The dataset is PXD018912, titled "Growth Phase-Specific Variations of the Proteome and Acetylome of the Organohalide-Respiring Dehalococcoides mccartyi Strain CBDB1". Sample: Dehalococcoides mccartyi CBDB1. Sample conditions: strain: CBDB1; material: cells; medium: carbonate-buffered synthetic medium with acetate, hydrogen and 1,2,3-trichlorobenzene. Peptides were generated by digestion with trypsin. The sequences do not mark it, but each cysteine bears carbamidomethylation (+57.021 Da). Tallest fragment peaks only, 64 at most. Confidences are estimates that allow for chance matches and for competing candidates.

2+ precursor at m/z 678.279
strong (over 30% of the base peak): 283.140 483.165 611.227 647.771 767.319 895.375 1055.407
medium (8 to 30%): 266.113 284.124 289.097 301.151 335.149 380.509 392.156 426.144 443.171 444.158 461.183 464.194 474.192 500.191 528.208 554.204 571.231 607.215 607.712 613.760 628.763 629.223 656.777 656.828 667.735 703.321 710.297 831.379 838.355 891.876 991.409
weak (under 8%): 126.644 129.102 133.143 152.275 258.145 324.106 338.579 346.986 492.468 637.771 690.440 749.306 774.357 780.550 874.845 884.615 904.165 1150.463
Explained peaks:
335.149: y2 +CR
464.194: y3 +E
611.227: y4 +M[+15.9949]
710.297: y5 +V
767.319: y6 +G
838.355: y7 +A
895.375: y8 +G
1055.407: y9 +C
528.208: y9++
613.760: y10++ +K[+43.0058]
301.151: b2 +EK[+43.0058]
461.183: b3 +C
703.321: y6-CH4SO
749.306: y6-H2O
774.357: y7-CH4SO
831.379: y8-CH4SO
991.409: y9-CH4SO
283.140: b2-H2O
284.124: b2-NH3
443.171: b3-H2O
444.158: b3-NH3
500.191: b4-H2O
571.231: b5-H2O
289.097: CGA internal
Call: EK[+43.0058]CGAGVM[+15.9949]ECR - leaning, 65%; [+43.0058]-EKCGAGVM[+15.9949]ECR - doubtful, 20%
These differ only in where the modification sits.
From protein: Elongation factor Ts (tsf, A0A916NYI1); Residues: 13-23